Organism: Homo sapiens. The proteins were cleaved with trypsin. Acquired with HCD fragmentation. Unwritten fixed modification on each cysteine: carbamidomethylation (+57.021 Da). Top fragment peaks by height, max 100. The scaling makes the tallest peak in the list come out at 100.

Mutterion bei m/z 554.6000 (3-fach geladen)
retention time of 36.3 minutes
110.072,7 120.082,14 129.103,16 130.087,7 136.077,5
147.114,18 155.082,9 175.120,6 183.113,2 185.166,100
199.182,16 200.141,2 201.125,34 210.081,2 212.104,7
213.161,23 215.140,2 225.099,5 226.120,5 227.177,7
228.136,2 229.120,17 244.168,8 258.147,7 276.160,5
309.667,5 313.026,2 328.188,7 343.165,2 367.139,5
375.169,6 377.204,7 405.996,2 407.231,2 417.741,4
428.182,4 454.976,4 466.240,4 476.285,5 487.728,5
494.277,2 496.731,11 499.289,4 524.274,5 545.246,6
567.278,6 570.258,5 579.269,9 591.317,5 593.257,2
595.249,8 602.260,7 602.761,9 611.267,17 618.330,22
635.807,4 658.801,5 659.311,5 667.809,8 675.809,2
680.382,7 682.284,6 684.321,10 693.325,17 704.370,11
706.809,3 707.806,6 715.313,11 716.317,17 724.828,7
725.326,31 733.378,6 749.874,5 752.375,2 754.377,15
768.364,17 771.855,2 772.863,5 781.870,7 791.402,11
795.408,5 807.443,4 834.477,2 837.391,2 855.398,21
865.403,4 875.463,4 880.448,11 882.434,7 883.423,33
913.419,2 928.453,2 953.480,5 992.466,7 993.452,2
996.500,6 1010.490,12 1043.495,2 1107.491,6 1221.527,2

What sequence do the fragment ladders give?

Precursor: m/z 554.6000; charge: 3+; neutral mass: 1660.778 Da.

y series, reading in from the C-terminus, initial value water plus a proton (19.018):
y1 147.114: +128.096 = K
y2 276.160: +129.046 = E
y3 377.204: +101.044 = T
y4 524.274: +147.070 = F
y6 768.364: +244.090 = maybe M(+15.99) + P; order not shown
y7 855.398: +87.034 = S
y8 992.466: +137.068 = H
y9 1107.491: +115.025 = D
y10 1221.527: +114.036 = N
What remains between the final y ion and the whole peptide (MH+)? 440.26 = residues left unassigned

Stepping through the b ions from the N-terminus, beginning from a proton (1.007):
b2 213.161: +212.154 = maybe L/I + V; order not shown
b3 328.188: +115.027 = D

Between the cleavages of b 328.188 and y 1221.527, by the precursor mass: 113.08 = L/I

Partial sequence: (212.154 Da)DLNDHS(244.090 Da)FTEK. Leu and Ile weigh the same, so both are written L.

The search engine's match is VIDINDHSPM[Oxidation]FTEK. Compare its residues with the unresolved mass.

VI weighs 212.152, for the gap of 212.154.
PM[Oxidation] weighs 244.088, for the gap of 244.090.
Peptide mass: 1660.777 Da (calculated).

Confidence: probable
Identified fragments:
110.072,Imm-H
120.082,Imm-F
129.103,y1-H2O
130.087,y1-NH3
147.114,y1
185.166,a2
200.141,internal IN-CO
201.125,internal ID-CO
213.161,b2
225.099,internal HS
228.136,internal IN
229.120,internal ID
258.147,y2-H2O
276.160,y2
328.188,b3
343.165,internal DIN
367.139,internal NDH
377.204,y3
496.731,y8(2+)
524.274,y4
545.246,y9-H2O(2+)
579.269,y10-CH4SO(2+)
602.260,y10-H2O(2+)
602.761,y10-H2O(2+)+i
611.267,y10(2+)
635.807,y11-CH4SO(2+)
658.801,y11-H2O(2+)
667.809,y11(2+)
693.325,y12-CH4SO(2+)
704.370,y6-CH4SO
716.317,y12-H2O(2+)
725.326,y12(2+)
768.364,y6
772.863,y13-H2O(2+)
781.870,y13(2+)
791.402,y7-CH4SO
837.391,y7-H2O
855.398,y7
928.453,y8-CH4SO
992.466,y8
1107.491,y9
1221.527,y10